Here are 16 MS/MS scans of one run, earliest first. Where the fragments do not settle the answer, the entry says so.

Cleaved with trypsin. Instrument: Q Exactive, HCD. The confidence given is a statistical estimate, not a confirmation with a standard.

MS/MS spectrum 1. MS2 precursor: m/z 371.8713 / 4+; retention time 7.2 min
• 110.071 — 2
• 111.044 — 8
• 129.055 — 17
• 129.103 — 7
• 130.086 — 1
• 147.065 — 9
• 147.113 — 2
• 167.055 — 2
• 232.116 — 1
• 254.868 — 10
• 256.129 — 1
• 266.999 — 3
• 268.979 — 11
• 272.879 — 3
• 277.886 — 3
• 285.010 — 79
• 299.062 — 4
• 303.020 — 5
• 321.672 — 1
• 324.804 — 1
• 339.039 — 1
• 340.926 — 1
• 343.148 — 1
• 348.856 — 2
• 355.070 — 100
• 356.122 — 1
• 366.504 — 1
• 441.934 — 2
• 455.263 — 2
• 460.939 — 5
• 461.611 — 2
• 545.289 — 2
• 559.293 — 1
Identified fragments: no ion series assigned
Suggested sequence: unidentified

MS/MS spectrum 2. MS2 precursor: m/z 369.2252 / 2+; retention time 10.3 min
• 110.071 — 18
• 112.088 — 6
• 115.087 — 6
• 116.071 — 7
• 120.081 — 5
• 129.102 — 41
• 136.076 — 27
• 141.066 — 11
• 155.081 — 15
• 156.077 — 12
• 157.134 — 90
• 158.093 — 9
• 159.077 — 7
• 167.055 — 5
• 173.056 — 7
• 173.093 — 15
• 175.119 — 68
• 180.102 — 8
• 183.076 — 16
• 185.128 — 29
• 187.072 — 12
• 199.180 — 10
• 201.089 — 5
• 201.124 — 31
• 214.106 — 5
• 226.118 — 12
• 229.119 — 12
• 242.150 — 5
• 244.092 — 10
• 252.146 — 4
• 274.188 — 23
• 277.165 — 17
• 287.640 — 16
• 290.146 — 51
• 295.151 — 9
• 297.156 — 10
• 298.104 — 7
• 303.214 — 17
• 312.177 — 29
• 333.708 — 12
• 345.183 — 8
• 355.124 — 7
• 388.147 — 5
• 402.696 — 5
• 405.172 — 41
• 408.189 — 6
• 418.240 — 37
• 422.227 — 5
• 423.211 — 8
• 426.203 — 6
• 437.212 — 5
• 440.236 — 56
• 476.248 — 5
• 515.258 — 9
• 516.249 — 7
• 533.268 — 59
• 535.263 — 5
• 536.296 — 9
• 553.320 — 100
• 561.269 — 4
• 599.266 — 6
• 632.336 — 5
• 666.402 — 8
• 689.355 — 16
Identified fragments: no ion series assigned
Suggested sequence: unidentified

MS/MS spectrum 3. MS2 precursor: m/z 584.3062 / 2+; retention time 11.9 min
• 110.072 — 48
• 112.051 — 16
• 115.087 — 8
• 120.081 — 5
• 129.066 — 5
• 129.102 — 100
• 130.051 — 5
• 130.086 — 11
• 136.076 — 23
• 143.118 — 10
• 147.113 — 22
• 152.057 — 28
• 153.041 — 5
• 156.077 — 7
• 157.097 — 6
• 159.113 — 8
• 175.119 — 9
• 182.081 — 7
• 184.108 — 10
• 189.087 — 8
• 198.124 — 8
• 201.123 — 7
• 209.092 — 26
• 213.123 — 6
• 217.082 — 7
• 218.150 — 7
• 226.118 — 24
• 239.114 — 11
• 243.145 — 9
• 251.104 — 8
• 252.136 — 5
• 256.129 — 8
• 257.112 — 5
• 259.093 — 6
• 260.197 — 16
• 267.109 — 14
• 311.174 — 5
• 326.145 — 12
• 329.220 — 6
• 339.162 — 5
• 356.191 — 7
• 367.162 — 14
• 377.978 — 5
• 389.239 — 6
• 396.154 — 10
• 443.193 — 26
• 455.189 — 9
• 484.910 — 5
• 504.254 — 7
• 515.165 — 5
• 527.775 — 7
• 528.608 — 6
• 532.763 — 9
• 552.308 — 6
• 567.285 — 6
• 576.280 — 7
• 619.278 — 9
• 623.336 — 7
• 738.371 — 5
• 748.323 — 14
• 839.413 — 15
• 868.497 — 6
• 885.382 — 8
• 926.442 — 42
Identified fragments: no ion series assigned
Suggested sequence: no confident match

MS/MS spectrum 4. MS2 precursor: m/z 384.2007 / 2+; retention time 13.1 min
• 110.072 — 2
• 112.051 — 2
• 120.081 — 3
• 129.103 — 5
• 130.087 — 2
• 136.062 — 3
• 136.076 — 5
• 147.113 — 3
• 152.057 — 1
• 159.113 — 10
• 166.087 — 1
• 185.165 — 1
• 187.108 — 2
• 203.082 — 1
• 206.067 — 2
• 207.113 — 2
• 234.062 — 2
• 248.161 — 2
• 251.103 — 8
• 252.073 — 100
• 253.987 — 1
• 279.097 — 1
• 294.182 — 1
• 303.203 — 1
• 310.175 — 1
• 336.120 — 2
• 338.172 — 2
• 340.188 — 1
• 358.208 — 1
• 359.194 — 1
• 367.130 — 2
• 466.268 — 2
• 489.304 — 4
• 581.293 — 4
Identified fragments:
y1 +K 147.113
y3 +GV 303.203
y4 +Y 466.268
y5 +D 581.293
b2 +SV 187.108
y1-H2O 129.103
y1-NH3 130.087
a2 159.113
immonium Y 136.076
Suggested sequence: SVDYGVK - 70% / another sequence or form - 30%

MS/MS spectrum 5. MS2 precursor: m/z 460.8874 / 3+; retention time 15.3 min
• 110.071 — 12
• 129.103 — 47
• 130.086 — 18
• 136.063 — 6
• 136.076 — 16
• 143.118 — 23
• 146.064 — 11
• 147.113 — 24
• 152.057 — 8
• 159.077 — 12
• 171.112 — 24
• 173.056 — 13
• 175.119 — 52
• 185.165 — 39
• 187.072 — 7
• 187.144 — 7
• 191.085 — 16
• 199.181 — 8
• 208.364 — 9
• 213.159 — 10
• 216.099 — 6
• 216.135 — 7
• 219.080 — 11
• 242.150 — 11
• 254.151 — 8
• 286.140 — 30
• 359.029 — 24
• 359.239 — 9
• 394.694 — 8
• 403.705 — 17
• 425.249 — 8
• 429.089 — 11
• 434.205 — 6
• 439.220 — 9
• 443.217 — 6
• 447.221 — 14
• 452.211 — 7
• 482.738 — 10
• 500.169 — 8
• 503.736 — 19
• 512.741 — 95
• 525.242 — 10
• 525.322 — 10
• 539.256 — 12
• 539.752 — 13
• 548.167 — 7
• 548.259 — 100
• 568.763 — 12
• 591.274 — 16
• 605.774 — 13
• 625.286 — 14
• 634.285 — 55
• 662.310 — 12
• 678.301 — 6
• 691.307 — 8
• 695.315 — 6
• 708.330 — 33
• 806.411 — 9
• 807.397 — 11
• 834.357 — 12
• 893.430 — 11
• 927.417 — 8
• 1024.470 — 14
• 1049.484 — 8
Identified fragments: no ion series assigned
Suggested sequence: none found

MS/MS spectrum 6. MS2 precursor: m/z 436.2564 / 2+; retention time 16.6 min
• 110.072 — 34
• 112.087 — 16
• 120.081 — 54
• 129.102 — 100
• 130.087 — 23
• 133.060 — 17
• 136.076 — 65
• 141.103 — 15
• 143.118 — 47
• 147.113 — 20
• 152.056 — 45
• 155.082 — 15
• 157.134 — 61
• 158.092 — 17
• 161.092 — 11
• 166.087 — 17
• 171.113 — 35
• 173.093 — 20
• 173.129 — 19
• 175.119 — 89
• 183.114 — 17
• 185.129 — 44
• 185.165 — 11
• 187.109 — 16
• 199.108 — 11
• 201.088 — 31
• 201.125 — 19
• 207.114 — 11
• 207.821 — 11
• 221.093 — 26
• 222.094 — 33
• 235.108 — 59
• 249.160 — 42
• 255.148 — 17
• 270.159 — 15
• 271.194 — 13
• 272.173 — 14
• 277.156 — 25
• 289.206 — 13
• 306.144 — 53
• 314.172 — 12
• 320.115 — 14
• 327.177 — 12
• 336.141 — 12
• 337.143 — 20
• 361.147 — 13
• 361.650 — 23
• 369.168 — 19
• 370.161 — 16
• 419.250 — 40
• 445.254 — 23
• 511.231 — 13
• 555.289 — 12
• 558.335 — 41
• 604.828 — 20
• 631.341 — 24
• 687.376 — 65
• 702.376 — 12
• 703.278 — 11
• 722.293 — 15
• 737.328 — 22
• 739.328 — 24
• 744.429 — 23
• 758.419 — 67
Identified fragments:
y1 +R 175.119
y4 +QAA 445.254
y5 +L 558.335
y6 +E 687.376
y7 +A 758.419
b2 +IA 185.129
b3 +E 314.172
y1-NH3 158.092
a2 157.134
immonium R-NH3 112.087
Suggested sequence: IAELQAAR - 85% / another sequence or form - 15%
Monoisotopic mass: 870.4923 Da
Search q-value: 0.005

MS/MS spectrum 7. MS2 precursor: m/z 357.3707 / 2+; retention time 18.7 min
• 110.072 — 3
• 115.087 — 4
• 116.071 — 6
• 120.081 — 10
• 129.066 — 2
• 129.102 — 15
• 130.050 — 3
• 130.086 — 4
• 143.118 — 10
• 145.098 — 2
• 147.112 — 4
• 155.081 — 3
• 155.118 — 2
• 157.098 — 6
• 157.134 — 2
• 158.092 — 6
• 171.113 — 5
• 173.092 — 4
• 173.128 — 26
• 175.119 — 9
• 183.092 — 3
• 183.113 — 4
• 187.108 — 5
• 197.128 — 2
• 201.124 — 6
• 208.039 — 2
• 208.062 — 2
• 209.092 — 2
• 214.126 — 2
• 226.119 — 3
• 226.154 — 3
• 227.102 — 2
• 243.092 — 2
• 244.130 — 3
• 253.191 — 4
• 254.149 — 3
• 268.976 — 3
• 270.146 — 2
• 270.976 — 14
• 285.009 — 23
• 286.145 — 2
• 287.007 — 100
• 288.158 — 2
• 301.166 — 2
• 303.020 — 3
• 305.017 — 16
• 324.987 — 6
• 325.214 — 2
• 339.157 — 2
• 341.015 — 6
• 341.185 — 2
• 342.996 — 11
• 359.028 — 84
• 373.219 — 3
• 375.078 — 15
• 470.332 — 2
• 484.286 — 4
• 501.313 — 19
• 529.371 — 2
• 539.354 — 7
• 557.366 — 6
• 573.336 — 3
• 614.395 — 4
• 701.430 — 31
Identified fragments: no ion series assigned
Suggested sequence: no confident match

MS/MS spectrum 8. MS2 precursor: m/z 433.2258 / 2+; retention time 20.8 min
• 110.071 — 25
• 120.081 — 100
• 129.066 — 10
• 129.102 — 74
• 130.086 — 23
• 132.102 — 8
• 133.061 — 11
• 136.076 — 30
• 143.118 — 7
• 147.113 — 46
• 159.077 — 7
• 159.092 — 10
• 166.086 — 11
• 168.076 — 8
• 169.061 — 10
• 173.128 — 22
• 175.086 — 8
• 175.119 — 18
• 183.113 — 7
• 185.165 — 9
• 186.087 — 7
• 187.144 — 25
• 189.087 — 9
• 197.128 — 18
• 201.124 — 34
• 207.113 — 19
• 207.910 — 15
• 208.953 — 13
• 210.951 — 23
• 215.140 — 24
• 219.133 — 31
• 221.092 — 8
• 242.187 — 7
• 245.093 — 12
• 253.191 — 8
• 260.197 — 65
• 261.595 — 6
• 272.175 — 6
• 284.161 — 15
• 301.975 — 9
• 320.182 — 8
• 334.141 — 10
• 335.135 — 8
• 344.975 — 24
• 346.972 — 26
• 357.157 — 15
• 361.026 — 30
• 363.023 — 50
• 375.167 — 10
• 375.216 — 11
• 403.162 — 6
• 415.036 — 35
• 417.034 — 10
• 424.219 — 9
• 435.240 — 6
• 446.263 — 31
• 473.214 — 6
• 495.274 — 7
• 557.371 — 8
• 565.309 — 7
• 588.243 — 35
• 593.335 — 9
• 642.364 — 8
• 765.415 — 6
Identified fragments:
y1 +K 147.113
y2 +L 260.197
y4 +AD 446.263
y5 +F 593.335
b2 +QG 186.087
y1-H2O 129.102
y1-NH3 130.086
y2-H2O 242.187
b2-H2O 168.076
b2-NH3 169.061
b4-NH3 403.162
b5-H2O 473.214
b6-H2O 588.243
prec-H2O++ 424.219
int. FAD 334.141
immonium F 120.081
Suggested sequence: QGSFADLK - 85% / another sequence or form - 15%
Monoisotopic mass: 864.4341 Da
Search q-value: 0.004

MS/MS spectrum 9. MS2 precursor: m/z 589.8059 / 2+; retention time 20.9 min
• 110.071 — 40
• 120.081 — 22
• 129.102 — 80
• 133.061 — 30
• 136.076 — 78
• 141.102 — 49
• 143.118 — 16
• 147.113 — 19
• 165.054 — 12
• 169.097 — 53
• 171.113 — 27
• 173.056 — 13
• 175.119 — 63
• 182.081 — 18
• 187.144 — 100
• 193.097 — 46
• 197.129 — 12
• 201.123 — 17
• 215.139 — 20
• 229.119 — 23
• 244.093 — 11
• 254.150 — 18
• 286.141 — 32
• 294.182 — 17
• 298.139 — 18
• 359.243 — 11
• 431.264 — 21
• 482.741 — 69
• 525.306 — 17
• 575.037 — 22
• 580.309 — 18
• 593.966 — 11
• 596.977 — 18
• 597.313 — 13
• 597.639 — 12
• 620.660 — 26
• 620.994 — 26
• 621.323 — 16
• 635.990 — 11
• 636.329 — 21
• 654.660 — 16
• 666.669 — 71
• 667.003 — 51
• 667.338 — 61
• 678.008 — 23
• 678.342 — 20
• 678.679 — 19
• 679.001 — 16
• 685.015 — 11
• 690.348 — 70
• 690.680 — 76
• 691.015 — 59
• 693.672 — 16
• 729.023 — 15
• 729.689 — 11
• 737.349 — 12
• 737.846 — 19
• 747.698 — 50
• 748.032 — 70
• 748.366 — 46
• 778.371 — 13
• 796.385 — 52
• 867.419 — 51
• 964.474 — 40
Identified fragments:
y1 +K 147.113
y2 +F 294.182
y5 +SAQ 580.309
y6 +S 667.338
y7 +E 796.385
y8 +A 867.419
y9 +P 964.474
y9++ 482.741
b2 +TI 215.139
y1-H2O 129.102
y7-H2O 778.371
b2-H2O 197.129
a2 187.144
int. PAE 298.139
immonium F 120.081
Suggested sequence: TIPAESSAQFK - 98%
Monoisotopic mass: 1177.5979 Da
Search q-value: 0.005

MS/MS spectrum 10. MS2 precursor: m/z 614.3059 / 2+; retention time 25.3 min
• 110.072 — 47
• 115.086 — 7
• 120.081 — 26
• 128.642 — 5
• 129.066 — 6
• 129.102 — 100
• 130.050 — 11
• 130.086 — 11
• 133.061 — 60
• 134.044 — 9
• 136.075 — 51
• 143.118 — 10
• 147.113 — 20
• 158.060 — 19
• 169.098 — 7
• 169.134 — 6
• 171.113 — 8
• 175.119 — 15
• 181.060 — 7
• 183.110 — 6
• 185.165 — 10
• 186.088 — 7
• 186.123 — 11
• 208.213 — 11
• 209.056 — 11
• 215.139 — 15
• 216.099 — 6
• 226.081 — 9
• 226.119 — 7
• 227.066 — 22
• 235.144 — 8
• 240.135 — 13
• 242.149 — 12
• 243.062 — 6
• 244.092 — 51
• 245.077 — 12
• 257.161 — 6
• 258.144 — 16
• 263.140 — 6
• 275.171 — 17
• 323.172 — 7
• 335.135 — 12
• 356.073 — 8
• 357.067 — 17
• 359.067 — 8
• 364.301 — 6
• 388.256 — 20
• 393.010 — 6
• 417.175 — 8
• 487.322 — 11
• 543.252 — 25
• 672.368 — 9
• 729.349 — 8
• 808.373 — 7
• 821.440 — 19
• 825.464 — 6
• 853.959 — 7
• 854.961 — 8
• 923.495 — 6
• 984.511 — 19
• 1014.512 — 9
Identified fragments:
y1 +K 147.113
y2 +Q 275.171
y3 +I 388.256
y4 +V 487.322
y7 +GNY 821.440
y8 +Y 984.511
b2 +DQ 244.092
y1-H2O 129.102
y1-NH3 130.086
y2-H2O 257.161
y2-NH3 258.144
b2-H2O 226.081
b2-NH3 227.066
a2 216.099
int. YGN 335.135
immonium Y 136.075
Suggested sequence: DQYGNYVIQK - 95%
Monoisotopic mass: 1226.5932 Da
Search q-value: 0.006

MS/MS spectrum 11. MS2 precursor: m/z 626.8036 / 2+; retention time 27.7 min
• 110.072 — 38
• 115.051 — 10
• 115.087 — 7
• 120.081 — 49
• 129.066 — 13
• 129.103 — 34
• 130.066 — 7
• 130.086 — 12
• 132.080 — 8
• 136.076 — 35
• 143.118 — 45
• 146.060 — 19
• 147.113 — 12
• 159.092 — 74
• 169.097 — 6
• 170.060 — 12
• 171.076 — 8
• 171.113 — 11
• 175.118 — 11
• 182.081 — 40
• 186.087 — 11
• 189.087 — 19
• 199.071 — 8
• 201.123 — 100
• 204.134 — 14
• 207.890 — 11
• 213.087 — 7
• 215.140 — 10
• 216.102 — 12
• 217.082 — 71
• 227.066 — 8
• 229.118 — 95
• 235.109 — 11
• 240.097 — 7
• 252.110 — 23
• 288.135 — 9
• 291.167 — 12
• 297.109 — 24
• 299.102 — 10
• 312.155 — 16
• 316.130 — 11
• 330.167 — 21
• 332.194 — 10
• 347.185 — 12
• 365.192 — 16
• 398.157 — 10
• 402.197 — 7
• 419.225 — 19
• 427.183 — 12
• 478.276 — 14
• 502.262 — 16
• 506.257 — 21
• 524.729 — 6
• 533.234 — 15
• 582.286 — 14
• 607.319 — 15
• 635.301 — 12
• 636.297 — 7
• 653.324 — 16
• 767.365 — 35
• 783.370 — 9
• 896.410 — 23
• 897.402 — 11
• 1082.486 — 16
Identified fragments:
y1 +K 147.113
y3 +GS 291.167
y4 +Q 419.225
y5 +Y 582.286
y6 +A 653.324
y7 +N 767.365
y8 +E 896.410
y9 +W 1082.486
b2 +GI 171.113
y1-H2O 129.103
y1-NH3 130.086
y4-NH3 402.197
y6-NH3 636.297
y9-NH3++ 533.234
a2 143.118
immonium Y 136.076
immonium W 159.092
Suggested sequence: GIWENAYQGSK - 99%
Monoisotopic mass: 1251.5884 Da
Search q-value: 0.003

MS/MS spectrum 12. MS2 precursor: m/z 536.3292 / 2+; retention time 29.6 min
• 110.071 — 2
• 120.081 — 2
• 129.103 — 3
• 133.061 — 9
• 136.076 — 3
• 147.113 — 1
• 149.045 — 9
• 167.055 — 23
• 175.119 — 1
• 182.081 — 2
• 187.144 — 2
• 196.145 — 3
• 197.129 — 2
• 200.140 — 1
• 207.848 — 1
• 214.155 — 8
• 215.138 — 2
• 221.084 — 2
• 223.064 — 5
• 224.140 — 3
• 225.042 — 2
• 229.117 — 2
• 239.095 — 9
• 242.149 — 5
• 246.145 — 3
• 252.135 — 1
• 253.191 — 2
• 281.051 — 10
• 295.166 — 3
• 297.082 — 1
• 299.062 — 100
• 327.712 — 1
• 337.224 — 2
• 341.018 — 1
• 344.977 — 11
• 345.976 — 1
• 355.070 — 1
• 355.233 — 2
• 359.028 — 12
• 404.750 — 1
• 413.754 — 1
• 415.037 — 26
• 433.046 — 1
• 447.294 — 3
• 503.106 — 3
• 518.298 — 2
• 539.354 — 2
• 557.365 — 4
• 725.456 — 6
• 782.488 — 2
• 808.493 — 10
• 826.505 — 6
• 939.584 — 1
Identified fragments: no ion series assigned
Suggested sequence: unknown

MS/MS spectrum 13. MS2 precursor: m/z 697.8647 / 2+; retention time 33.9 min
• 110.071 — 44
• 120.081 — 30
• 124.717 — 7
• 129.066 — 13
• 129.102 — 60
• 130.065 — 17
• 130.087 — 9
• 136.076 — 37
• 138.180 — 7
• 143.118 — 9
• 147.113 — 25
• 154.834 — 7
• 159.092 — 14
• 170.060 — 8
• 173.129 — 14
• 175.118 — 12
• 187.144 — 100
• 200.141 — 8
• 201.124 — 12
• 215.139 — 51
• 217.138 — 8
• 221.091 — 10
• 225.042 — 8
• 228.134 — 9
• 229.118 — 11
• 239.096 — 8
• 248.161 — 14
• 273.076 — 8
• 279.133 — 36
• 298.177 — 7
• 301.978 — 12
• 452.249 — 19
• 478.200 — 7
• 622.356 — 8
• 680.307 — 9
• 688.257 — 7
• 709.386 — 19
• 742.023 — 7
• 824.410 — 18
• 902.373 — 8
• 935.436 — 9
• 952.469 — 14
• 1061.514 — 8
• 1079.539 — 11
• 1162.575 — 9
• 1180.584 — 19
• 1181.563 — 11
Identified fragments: no ion series assigned
Suggested sequence: unknown

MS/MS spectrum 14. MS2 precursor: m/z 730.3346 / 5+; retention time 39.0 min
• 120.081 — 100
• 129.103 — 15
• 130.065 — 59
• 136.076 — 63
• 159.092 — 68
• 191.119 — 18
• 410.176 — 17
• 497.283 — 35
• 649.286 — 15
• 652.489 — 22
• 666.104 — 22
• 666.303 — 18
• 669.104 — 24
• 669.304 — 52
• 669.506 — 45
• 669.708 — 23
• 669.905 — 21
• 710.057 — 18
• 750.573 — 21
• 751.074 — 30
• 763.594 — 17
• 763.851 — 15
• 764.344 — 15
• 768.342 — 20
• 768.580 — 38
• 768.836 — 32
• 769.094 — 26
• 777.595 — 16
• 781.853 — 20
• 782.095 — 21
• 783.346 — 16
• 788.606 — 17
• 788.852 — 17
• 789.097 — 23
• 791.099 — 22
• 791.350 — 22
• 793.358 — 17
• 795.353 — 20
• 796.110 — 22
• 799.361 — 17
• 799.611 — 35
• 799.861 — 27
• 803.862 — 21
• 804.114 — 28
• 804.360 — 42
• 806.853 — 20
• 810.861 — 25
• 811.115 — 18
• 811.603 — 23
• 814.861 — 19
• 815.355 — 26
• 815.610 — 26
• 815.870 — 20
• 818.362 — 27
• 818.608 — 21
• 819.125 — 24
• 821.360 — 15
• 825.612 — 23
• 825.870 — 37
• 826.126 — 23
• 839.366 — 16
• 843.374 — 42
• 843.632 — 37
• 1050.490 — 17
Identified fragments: no ion series assigned
Suggested sequence: no reliable match

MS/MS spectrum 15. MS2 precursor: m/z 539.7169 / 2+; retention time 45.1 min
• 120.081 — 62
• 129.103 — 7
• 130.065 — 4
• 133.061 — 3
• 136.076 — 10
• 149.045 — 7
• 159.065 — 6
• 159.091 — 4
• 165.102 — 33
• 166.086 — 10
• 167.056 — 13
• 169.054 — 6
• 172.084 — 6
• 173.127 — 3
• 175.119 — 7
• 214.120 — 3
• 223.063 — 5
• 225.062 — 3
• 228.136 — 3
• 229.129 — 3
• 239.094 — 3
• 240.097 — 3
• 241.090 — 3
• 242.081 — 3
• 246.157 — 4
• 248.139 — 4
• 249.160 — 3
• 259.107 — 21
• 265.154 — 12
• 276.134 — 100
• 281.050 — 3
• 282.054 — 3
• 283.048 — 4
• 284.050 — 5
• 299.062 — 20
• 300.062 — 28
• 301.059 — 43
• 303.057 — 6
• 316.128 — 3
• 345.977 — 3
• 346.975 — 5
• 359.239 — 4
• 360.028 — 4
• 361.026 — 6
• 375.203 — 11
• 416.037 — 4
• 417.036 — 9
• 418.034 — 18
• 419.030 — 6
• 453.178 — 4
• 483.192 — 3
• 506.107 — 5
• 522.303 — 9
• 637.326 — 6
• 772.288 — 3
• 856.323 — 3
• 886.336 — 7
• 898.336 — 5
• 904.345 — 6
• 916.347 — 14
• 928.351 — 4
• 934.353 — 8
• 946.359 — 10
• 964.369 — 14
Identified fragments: no ion series assigned
Suggested sequence: none found

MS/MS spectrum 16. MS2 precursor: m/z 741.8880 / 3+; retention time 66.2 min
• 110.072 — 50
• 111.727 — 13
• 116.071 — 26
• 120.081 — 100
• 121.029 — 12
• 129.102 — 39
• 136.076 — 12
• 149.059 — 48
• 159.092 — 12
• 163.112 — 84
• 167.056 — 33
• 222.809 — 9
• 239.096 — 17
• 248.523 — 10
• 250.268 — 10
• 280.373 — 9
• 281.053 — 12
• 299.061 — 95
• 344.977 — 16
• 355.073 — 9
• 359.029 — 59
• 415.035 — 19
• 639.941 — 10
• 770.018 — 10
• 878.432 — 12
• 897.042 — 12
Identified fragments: no ion series assigned
Suggested sequence: unidentified